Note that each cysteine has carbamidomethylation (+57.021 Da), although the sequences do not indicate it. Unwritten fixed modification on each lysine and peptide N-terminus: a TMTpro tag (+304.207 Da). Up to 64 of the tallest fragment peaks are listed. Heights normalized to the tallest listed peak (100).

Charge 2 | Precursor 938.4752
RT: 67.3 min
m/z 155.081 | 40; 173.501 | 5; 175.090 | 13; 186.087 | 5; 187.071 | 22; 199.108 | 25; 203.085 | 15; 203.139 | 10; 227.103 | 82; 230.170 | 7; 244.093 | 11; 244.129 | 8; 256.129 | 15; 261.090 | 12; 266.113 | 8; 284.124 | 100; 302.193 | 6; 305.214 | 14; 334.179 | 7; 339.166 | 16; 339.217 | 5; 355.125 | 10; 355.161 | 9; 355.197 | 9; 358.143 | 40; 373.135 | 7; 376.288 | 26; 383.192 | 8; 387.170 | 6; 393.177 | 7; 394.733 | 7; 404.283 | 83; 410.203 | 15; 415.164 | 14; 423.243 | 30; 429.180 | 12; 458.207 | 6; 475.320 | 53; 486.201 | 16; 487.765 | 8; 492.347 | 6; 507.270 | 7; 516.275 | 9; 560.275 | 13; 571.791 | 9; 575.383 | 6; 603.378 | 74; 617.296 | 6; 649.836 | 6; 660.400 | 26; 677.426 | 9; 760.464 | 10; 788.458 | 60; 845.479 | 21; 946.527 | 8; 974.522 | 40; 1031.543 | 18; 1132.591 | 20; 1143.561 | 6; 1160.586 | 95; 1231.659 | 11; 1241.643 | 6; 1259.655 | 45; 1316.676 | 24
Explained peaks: y2 = 203.139, y3 = 334.179, y5 = 560.275, y6 = 617.296, b1 = 404.283, b2 = 475.320, b3 = 603.378, b4 = 660.400, b5 = 788.458, b6 = 845.479, b7 = 974.522, b8 = 1031.543, b9 = 1160.586, b10 = 1259.655, b11 = 1316.676, b9-NH3 = 1143.561, b10-H2O = 1241.643, a1 = 376.288, a3 = 575.383, a5 = 760.464, a7 = 946.527, a9 = 1132.591, a10 = 1231.659, int(GP) = 155.081, int(MA-CO) = 175.090, int(QG) = 186.087, int(GE) = 187.071, int(PE-CO) = 199.108, int(MA) = 203.085, int(PE) = 227.103, int(GEG) = 244.093, int(EM) = 261.090, int(GPE-H2O) = 266.113, int(GPE) = 284.124, int(PEM) = 358.143, int(GEGE) = 373.135, int(EVGP) = 383.192, int(GPEM) = 415.164, int(PEMA) = 429.180, whole tag = 305.214
Proposed peptide: VAQGQGEGEVGPEMAL
Probability: 0.99
Modifications: only the fixed ones; Elemental formula: C73[13C]7H131N19[15N]2O28S; Calculated mass: 1874.9369 Da; Precursor error: -0.5 ppm; Cleavages seen: 13 of 15; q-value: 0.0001; Neutral mass: 1874.936 Da

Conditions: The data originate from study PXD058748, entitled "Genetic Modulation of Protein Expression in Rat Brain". The sample analysed here came from Rattus norvegicus. Experimental condition: material: whole brain. enzyme=trypsin. Acquisition: HCD on Orbitrap Fusion.